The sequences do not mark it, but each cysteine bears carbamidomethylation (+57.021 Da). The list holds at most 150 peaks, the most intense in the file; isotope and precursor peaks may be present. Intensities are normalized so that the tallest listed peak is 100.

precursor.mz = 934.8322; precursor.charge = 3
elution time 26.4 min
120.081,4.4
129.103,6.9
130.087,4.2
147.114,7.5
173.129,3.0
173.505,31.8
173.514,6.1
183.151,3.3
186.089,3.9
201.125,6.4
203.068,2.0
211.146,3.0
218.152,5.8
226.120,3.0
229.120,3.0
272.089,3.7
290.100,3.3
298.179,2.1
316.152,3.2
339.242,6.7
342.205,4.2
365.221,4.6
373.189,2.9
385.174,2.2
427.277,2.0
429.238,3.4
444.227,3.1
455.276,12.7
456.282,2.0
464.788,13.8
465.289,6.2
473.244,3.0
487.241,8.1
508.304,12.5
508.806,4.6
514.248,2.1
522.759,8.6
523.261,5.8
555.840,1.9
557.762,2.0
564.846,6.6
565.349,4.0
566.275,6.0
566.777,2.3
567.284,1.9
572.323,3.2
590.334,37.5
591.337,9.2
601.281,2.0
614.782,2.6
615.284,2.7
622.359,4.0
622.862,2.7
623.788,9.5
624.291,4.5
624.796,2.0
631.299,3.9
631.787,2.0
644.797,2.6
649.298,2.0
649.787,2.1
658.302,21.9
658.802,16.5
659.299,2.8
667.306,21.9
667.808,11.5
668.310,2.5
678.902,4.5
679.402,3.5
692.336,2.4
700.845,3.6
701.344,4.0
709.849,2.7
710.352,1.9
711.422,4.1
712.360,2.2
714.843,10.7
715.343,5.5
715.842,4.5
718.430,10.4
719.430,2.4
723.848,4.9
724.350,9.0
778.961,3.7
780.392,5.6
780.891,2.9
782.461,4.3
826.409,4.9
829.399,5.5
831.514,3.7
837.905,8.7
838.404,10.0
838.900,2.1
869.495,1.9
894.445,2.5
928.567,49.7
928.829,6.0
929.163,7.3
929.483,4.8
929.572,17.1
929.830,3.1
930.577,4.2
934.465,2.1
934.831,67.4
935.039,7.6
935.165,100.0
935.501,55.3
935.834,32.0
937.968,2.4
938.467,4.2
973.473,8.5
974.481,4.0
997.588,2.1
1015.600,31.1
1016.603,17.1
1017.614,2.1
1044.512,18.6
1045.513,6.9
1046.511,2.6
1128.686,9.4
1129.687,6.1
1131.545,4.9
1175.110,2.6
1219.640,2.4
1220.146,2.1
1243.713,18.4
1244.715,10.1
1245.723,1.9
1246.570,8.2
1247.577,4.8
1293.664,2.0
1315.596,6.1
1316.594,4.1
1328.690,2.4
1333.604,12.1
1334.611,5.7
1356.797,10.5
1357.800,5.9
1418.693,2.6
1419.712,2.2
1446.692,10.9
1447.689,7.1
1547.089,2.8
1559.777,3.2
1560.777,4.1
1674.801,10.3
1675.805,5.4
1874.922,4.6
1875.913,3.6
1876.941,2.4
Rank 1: ANLRPCNFASDSLLDLSPIKPQFAK [0.99]
Modified residues: only the fixed ones
Chemical formula: C125H200N34O37S
Theoretical neutral mass: 2801.4534 Da
Matched intensity: 88%
Bonds covered: 20 of 24
Species: Saccharomyces cerevisiae
Measured neutral mass: 2801.475 Da
Termini: one end was not made by the enzyme
Residues whose order the peaks leave open: A1-N2, L3-R4, P5-C6, P21-Q22
Assigned peaks: 935.165 -> prec+++ isotope, 934.831 -> prec+++, 935.501 -> prec+++ 2nd isotope, 928.567 -> y8, 590.334 -> y5, 935.834 -> prec+++ 3rd isotope, 1015.600 -> y9, 658.302 -> b12-H2O++, 667.306 -> b12++, 1044.512 -> b9, 1243.713 -> y11, 1016.603 -> y9 isotope, 658.802 -> b12-H2O++ isotope, 464.788 -> y8++, 455.276 -> b4, 508.304 -> y9++, 1333.604 -> b12, 667.808 -> b12++ isotope, 1446.692 -> b13, 714.843 -> b13-H2O++, 1356.797 -> y12, 718.430 -> y6, 1674.801 -> b15, 1244.715 -> y11 isotope, 838.404 -> b15++ isotope, 623.788 -> b11++, 1128.686 -> y10, 591.337 -> y5 isotope, 837.905 -> b15++, 522.759 -> b9++, 973.473 -> b8, 1246.570 -> b11, 487.241 -> b8++, 147.114 -> y1, 929.163 -> prec-H2O+++ isotope, 1447.689 -> b13 isotope, 1045.513 -> b9 isotope, 129.103 -> y1-H2O, 339.242 -> int PIK, 564.846 -> y10++, 201.125 -> y2-NH3, 465.289 -> y8++ isotope, 1129.687 -> y10 isotope, 1315.596 -> b12-H2O, 928.829 -> prec-H2O+++, 566.275 -> b10++, 1357.800 -> y12 isotope, 523.261 -> b9++ isotope, 218.152 -> y2, 1334.611 -> b12 isotope, 780.392 -> b14++, 715.343 -> b13-H2O++ isotope, 829.399 -> b15-NH3++, 1675.805 -> b15 isotope, 826.409 -> b7, 723.848 -> b13++, 1131.545 -> b10, 1247.577 -> b11 isotope, 365.221 -> y3, 1874.922 -> b17, 508.806 -> y9++ isotope, 715.842 -> b13-H2O++ 2nd isotope, 678.902 -> y12++, 624.291 -> b11++ isotope, 120.081 -> Imm-F, 938.467 -> b17++ isotope, 130.087 -> y1-NH3, 342.205 -> int LLD, 711.422 -> int PIKPQF, 1560.777 -> b14 isotope, 1316.594 -> b12-H2O isotope, 565.349 -> y10++ isotope, 974.481 -> b8 isotope, 622.359 -> y11++, 186.089 -> b2, 831.514 -> y7, 778.961 -> y14++, 272.089 -> int SDS-H2O, 1875.913 -> b17 isotope, 679.402 -> y12++ isotope, 429.238 -> int DSLL, 290.100 -> int SDS, 183.151 -> int PI-CO, 1559.777 -> b14, 316.152 -> int DSL, 444.227 -> int PQFA, 229.120 -> int LD, 226.120 -> int PQ, 211.146 -> int PI, 780.891 -> b14++ isotope, 373.189 -> int PQF, 659.299 -> b12-H2O++ 2nd isotope, 622.862 -> y11++ isotope, 615.284 -> b11-H2O++ isotope, 1418.693 -> a13, 1046.511 -> b9 2nd isotope, 614.782 -> b11-H2O++, 668.310 -> b12++ 2nd isotope, 894.445 -> b16++, 719.430 -> y6 isotope, 1328.690 -> b24++, 1219.640 -> b22++, 937.968 -> b17++, 566.777 -> b10++ isotope, 712.360 -> b6, 514.248 -> b9-NH3++, 997.588 -> y9-H2O, 1220.146 -> b22++ isotope, 1017.614 -> y9 2nd isotope, 838.900 -> b15++ 2nd isotope, 298.179 -> int LSP, 203.068 -> int SD, 557.762 -> b10-NH3++, 624.796 -> b11++ 2nd isotope, 427.277 -> a4, 456.282 -> b4 isotope, 1245.723 -> y11 2nd isotope, 567.284 -> b10++ 2nd isotope, 555.840 -> y10-H2O++

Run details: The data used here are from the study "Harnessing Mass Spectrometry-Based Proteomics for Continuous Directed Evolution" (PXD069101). The sample was prepared from Saccharomyces cerevisiae. Recorded for this sample: method: nano C18 LC, Orbitrap Fusion DDA, label-free. The digesting enzyme was trypsin. The data were collected using HCD fragmentation.